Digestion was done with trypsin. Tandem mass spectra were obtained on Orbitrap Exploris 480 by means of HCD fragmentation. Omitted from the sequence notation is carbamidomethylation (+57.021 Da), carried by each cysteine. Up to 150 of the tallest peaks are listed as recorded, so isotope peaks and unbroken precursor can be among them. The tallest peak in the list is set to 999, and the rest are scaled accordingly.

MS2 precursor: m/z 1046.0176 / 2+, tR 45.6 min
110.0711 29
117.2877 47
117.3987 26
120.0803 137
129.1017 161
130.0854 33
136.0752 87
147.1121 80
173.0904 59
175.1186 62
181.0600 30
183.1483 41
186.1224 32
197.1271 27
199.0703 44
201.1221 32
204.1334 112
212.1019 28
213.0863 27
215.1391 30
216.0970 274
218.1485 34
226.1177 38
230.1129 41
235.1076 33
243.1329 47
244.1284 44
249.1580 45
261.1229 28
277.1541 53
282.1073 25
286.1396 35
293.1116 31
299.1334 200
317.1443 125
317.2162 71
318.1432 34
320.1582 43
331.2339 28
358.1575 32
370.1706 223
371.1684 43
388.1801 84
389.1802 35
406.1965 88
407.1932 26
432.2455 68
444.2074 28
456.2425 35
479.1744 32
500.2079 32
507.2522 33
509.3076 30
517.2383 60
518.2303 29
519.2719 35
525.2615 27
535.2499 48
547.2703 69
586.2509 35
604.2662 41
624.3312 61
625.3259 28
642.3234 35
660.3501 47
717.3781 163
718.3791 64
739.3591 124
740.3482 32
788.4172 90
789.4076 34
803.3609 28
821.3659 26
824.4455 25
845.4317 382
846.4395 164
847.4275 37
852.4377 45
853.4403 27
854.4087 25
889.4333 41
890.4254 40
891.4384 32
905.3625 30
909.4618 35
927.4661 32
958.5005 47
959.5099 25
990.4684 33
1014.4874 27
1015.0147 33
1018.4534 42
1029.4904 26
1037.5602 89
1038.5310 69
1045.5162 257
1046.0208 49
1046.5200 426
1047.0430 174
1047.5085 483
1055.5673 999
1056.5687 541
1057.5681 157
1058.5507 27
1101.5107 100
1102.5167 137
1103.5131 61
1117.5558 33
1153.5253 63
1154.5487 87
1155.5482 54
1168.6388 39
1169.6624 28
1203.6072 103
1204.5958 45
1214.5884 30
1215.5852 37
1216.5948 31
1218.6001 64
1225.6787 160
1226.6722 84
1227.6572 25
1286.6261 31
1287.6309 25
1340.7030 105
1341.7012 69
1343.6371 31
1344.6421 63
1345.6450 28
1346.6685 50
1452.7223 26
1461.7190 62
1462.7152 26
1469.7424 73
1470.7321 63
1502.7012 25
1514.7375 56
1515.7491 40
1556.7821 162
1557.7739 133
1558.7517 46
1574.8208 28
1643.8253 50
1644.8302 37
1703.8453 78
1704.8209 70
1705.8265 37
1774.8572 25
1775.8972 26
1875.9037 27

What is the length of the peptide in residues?
Length: 21 residues.

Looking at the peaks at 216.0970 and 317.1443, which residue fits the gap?
For a gap of 101.0473, the match is threonine (T), with residue mass 101.0477.

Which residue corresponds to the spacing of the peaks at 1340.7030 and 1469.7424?
The gap equals 129.0394 and corresponds to glutamate (E), which has a residue mass of 129.0426.

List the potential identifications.
SQTAFSEDGLPIGAGLDDLGK
Est. probability: 99%

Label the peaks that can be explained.
F immonium (120.0803) | y1-H2O (129.1017) | y1-NH3 (130.0854) | y1 (147.1121) | internal TA (173.0904) | y2-H2O (186.1224) | b2-NH3 (199.0703) | y2 (204.1334) | internal QT-H2O (212.1019) | b2 (216.0970) | internal QT (230.1129) | internal FS (235.1076) | internal DGL (286.1396) | b3-H2O (299.1334) | b3 (317.1443) | y3 (317.2162) | internal TAF (320.1582) | b4-H2O (370.1706) | b4 (388.1801) | b4 M+1 (389.1802) | internal TAFS (407.1932) | y4 (432.2455) | internal FSED (479.1744) | a5 (507.2522) | internal PIGAGL (509.3076) | b5-H2O (517.2383) | b5 (535.2499) | y5 (547.2703) | b6-H2O (604.2662) | y6 (660.3501) | y7 (717.3781) | y7 M+1 (718.3791) | y8 (788.4172) | y9 (845.4317) | y9 M+1 (846.4395) | b9-H2O (905.3625) | b10-H2O (1018.4534) | y11-H2O (1037.5602) | y11-NH3 (1038.5310) | y11 (1055.5673) | y11 M+1 (1056.5687) | y11 M+2 (1057.5681) | y12 (1168.6388) | y13 (1225.6787) | y13 M+1 (1226.6722) | y14 (1340.7030) | y14 M+1 (1341.7012) | y15-NH3 (1452.7223) | y15 (1469.7424) | y16 (1556.7821) | y16 M+1 (1557.7739) | y17 (1703.8453) | y19 (1875.9037)

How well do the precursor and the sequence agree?
The calculated value is m/z 1046.0157, and the resulting error is +1.8 ppm.

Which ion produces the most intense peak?
The ion y11 gives the peak at m/z 1055.5673; it corresponds to the last 11 residues (PIGAGLDDLGK), charge 1+.

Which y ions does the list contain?
y1, y2, y3, y4, y5, y6, y7, y8, y9, y11, y12, y13, y14, y15, y16, y17 and y19.

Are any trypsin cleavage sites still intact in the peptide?
No site was missed.